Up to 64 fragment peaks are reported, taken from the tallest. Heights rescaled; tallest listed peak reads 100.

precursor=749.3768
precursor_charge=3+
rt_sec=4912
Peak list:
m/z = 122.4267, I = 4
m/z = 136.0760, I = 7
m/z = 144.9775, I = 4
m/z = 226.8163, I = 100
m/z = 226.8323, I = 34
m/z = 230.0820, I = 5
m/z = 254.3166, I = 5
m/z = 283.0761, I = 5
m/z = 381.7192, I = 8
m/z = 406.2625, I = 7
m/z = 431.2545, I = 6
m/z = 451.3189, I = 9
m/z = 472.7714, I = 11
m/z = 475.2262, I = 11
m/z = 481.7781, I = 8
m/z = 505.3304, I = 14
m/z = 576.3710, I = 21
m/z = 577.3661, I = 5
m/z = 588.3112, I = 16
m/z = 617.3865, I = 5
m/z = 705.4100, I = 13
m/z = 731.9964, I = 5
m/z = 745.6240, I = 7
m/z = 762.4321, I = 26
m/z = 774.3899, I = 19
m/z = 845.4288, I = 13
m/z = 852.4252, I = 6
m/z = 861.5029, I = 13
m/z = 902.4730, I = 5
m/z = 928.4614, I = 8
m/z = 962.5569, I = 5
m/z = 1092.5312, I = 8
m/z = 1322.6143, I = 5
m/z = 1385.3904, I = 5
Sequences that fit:
  (+304.21)-TVAEGVTEYM(+15.99)AWLNRDA (prob. 0.99)
Modified residues: a TMTpro tag on the N-terminus and oxidation on M10
Monoisotopic mass: 2245.1010 Da
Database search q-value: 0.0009
Labelled peaks: {"136.08": "immonium Y", "406.26": "b1", "475.23": "y4", "505.33": "b2", "576.37": "b3", "588.31": "y5", "705.41": "b4", "762.43": "b5", "774.39": "y6", "845.43": "y7", "861.50": "b6", "928.46": "y8-CH4SO", "962.56": "b7"}

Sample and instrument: The digestion used trypsin. Note that the instrument was Orbitrap Fusion Lumos.